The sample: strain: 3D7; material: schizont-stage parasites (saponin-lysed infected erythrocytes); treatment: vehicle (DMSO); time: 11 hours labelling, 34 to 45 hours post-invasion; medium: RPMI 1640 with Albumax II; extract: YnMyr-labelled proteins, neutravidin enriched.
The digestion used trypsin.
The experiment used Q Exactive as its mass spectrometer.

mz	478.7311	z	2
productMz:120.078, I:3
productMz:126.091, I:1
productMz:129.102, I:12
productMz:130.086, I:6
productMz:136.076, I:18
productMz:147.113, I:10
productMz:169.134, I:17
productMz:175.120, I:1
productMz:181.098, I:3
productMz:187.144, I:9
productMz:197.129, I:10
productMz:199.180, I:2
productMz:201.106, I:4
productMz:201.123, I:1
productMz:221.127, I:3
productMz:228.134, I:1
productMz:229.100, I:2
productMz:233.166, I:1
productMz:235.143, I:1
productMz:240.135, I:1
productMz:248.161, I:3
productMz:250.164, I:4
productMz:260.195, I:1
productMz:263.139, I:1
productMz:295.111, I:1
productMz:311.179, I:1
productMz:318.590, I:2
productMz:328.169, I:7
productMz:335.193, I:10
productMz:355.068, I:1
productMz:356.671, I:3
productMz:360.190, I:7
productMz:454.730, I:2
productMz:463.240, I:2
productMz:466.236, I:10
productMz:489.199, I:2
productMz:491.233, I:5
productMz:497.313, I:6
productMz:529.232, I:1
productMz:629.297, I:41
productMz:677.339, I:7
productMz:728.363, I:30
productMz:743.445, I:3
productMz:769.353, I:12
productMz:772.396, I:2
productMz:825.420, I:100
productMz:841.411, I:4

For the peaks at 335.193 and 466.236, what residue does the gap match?
That is a gap of 131.043, so it matches methionine (M) (residue mass 131.040).

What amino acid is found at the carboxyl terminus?
Lysine, i.e. K.

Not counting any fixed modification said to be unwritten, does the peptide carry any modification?
No, none to report.

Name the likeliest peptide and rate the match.
MPVYMSTK
Certainty: almost certain

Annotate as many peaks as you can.
129.102  y1-18
130.086  y1-17
136.076  immonium Y
147.113  y1
169.134  PV-28 internal
197.129  PV internal
201.106  a2
229.100  b2
235.143  VY-28 internal
248.161  y2
263.139  VY internal
295.111  YM internal
328.169  b3
335.193  y3
360.190  PVY internal
463.240  a4
466.236  y4
491.233  b4
629.297  y5
728.363  y6
825.420  y7

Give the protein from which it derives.
Isocitrate dehydrogenase [NADP] (PF3D7_1345700, Q8I6T2), residues 233 to 240.

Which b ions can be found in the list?
b2, b3 and b4.

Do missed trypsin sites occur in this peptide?
No, none.

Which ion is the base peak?
Assignment for m/z 825.420: y7, i.e. the last 7 residues (PVYMSTK), charge 1+.